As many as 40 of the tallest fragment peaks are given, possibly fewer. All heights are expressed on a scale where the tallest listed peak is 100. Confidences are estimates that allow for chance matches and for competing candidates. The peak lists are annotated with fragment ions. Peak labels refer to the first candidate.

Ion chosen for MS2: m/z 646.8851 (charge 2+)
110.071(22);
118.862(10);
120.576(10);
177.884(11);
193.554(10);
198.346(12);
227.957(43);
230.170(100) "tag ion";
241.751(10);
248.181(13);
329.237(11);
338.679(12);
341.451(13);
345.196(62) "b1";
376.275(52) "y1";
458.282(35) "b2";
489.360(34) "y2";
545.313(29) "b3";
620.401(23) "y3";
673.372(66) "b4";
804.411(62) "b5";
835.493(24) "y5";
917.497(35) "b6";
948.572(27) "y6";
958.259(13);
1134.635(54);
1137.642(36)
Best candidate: [+229.1629]-DLSQMIK[+229.1629], probability 0.99
Mods: a TMT 6/10/11-plex tag on the N-terminus and a TMT 6/10/11-plex tag on K7
Elemental formula: C51[13C]8H103N11[15N]2O16S
Precursor mass error: -1.5 ppm
Bond coverage: 6 of 6
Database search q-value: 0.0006
Protein: Protein ROP (Rop, Q07327)
Position in protein: 335-341
Species: Drosophila melanogaster
Order not shown by the fragments: none

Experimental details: Biological source: Drosophila melanogaster. Recorded for this sample: material: embryos; time: 18-24 h after egg laying; extract: anti-HA immunoprecipitation; mixed conditions: BRWD3-HA IP and Oregon-R control IP, 3 replicates each. Proteolysis: trypsin. Mass spectrometer: Orbitrap Fusion. Fragmentation method: HCD.